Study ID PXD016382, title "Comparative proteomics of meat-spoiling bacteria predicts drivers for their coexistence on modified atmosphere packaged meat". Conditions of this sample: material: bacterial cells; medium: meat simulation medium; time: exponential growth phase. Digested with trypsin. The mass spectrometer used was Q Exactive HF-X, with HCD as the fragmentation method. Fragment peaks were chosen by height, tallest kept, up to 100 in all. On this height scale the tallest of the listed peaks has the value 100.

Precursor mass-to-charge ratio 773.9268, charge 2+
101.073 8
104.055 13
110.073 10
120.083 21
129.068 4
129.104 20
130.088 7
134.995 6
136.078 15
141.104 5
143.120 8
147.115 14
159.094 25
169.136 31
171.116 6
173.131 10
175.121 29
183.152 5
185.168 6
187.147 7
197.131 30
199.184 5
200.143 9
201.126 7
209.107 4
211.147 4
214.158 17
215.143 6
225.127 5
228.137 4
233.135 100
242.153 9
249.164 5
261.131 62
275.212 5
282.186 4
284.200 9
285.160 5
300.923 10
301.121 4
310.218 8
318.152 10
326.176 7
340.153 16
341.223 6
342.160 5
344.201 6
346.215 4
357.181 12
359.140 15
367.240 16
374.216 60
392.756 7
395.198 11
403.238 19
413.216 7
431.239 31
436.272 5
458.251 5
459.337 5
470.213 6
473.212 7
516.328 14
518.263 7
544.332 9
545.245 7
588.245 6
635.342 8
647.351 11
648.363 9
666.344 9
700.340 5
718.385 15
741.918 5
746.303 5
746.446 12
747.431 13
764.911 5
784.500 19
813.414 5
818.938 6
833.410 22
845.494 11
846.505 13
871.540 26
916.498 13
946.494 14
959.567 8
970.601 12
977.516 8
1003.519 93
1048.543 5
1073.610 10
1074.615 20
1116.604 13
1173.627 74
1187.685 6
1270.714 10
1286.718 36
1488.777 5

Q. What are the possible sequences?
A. M(+15.99)IIGIGIDTVDLDR
Probability: 0.90

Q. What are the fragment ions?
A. 104.055 is immonium M | 143.120 is internal-IG-CO | 171.116 is internal-IG | 173.131 is internal-TV-CO | 175.121 is y1 | 197.131 is b2-CH4SO | 201.126 is internal-TV | 228.137 is internal-GIG | 233.135 is a2 | 261.131 is b2 | 284.200 is internal-IIG | 310.218 is b3-CH4SO | 341.223 is internal-IGIG | 367.240 is b4-CH4SO | 374.216 is b3 | 403.238 is y3 | 431.239 is b4 | 518.263 is y4 | 635.342 is y12-NH3++ | 718.385 is y6 | 741.918 is prec-CH4SO++ | 764.911 is prec-H2O++ | 833.410 is y7 | 946.494 is y8 | 1003.519 is y9 | 1116.604 is y10 | 1173.627 is y11 | 1286.718 is y12

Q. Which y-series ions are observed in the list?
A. y1, y3, y4, y6, y7, y8, y9, y10, y11 and y12.

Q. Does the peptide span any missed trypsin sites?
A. Missed cleavages: none.

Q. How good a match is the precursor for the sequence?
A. We calculate m/z 773.9109, so the error is +20.5 ppm.